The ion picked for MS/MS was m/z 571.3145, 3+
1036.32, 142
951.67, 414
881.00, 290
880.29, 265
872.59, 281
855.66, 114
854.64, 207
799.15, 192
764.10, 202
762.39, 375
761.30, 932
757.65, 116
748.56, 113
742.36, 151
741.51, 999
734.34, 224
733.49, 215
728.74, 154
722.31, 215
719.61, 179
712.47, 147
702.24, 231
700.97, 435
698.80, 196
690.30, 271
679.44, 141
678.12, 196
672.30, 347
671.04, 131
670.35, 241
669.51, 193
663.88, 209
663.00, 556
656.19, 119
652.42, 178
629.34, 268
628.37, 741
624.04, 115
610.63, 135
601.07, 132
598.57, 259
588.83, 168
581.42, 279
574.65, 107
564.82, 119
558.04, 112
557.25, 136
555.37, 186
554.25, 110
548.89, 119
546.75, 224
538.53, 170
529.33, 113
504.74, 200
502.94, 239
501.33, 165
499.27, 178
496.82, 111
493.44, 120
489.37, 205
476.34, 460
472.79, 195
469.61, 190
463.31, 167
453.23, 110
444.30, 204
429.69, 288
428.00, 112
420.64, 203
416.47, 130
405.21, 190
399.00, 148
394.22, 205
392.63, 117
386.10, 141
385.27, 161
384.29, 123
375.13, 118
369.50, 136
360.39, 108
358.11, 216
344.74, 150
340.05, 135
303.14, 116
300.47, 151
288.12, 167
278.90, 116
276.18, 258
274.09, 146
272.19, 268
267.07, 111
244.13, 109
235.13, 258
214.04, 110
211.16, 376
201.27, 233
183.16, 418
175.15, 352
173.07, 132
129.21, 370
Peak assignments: y6 at 741.51 | b9 at 761.30 | y5 at 628.37 | y8^2+ at 476.34 | y8 at 951.67 | b9 iso1 at 762.39 | b2 at 129.21 | y1 at 175.15 | b10^2+ at 429.69 | b8 at 690.30 | y5 iso1 at 629.34 | y2 at 272.19 | y7 at 854.64 | b5 at 489.37 | y10^2+ at 555.37 | y4 at 499.27 | y6 iso1 at 742.36 | y7 iso1 at 855.66
Ranked matches: {"AGRGFGGSAPILEINPR": 0.99}
Formula: C75H122N24O22
Precursor error: +3.0 ppm
Intensity explained: 31%
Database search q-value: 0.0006
Species: Methylorubrum extorquens
Observed mass: 1710.922 Da

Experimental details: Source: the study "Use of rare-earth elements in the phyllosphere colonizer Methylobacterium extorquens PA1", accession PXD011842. Sampled organism(s): Methylorubrum extorquens PA1. The study examines how rare-earth elements such as La3+ regulate methanol dehydrogenases and other proteins in the phyllosphere bacterium Methylobacterium extorquens PA1. Proteomes of bacteria recovered from Arabidopsis thaliana leaves (in planta) were compared with those of bacteria grown on plates, and La3+-regulated proteins were identified in defined media. Recorded for this sample: strain: PA1; material: bacterial cells. The peptides result from digestion with trypsin. Spectra from Orbitrap Fusion, fragmentation method HCD. Low-resolution MS/MS; allow 0.5 m/z on fragment masses.